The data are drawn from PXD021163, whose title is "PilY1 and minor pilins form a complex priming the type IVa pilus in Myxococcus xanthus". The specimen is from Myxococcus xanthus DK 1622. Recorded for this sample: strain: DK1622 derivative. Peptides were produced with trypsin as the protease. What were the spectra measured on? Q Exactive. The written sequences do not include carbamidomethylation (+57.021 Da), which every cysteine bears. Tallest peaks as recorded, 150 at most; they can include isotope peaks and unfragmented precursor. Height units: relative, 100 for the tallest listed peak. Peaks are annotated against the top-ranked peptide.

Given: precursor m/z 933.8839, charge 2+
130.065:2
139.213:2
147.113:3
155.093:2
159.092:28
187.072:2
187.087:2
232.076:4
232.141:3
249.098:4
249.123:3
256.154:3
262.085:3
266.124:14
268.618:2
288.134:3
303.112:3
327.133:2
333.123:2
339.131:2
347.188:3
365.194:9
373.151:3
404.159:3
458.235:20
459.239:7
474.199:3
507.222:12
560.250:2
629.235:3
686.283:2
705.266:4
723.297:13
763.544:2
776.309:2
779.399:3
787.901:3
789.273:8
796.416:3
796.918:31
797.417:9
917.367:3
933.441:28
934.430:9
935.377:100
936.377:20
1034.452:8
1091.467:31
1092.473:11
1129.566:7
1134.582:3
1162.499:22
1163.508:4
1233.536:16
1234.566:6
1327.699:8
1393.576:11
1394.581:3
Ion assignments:
147.113  y1
347.188  y3
507.222  y4
723.297  y6
1034.452  y9
1091.467  y10
1162.499  y11
1233.536  y12
1393.576  y13
187.072  b2
373.151  b3
474.199  b4
705.266  b6
776.309  b7
917.367  y8-H2O
232.076  CA internal
262.085  TC internal
288.134  WT internal
303.112  CAA internal
333.123  TCA internal
404.159  TCAA internal
159.092  imm. W
1092.473  y10 13C
1163.508  y11 13C
1394.581  y13 13C
Peptide: ADWTCAAGVPDSECAEK
Reliability: 0.99
Alternative assignments: none close
Modifications: only the fixed ones
Calculated mass: 1865.7560 Da
Mass error: -1.5 ppm
Explained intensity: 38%
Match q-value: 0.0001
From protein: Uncharacterized protein (MXAN_5488, Q1D142)